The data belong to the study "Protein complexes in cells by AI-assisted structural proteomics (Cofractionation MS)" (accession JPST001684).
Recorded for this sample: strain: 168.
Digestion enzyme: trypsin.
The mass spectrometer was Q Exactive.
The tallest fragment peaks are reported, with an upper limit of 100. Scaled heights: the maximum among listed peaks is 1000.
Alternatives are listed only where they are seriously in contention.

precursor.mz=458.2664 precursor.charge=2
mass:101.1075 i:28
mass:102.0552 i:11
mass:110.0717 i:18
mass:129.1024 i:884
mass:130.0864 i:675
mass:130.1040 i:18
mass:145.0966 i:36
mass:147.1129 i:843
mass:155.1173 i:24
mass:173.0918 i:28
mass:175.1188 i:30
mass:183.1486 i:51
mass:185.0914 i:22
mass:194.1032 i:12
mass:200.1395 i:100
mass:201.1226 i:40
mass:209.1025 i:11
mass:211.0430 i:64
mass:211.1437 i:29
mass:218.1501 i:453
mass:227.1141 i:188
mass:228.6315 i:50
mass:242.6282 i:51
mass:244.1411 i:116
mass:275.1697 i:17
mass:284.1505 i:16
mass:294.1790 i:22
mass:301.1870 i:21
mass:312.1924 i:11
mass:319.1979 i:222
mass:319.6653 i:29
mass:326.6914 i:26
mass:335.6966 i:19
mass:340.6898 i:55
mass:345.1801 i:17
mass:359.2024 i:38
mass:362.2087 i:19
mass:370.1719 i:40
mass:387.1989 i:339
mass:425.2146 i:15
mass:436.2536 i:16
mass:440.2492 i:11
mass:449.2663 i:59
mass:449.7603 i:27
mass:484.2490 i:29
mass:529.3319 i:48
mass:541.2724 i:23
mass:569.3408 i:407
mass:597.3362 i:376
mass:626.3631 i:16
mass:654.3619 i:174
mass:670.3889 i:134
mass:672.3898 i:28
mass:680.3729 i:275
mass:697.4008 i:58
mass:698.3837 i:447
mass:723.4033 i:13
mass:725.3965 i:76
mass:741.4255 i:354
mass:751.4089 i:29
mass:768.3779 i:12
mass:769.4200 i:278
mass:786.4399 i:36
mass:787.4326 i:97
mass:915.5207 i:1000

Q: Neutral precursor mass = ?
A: First m/z − 1.00728, then × 2: 914.518 Da.

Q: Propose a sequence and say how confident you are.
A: SRE(+14.02)PITAK (very likely)

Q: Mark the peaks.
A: imm K = 101.1075 | y1-H2O = 129.1024 | y1-NH3 = 130.0864 | y1-H2O iso1 = 130.1040 | TA-CO internal = 145.0966 | y1 = 147.1129 | TA internal = 173.0918 | PI-CO internal = 183.1486 | y2-H2O = 200.1395 | y2-NH3 = 201.1226 | PI internal = 211.1437 | y2 = 218.1501 | b2-NH3 = 227.1141 | b4²⁺ = 242.6282 | b2 = 244.1411 | PIT-H2O internal = 294.1790 | y3-H2O = 301.1870 | PIT internal = 312.1924 | y3 = 319.1979 | b6-H2O²⁺ = 340.6898 | a3 = 359.2024 | b3-NH3 = 370.1719 | b3 = 387.1989 | precursor-H2O²⁺ = 449.2663 | b4 = 484.2490 | y5 = 529.3319 | a5 = 569.3408 | b5 = 597.3362 | a6 = 670.3889 | y6 = 672.3898 | b6-H2O = 680.3729 | b6 = 698.3837 | a7 = 741.4255 | b7-H2O = 751.4089 | b7 = 769.4200 | precursor = 915.5207

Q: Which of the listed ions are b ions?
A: b2, b3, b4, b5, b6 and b7.

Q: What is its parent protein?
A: Ribose-phosphate pyrophosphokinase (prs, P14193), residues 109 to 116.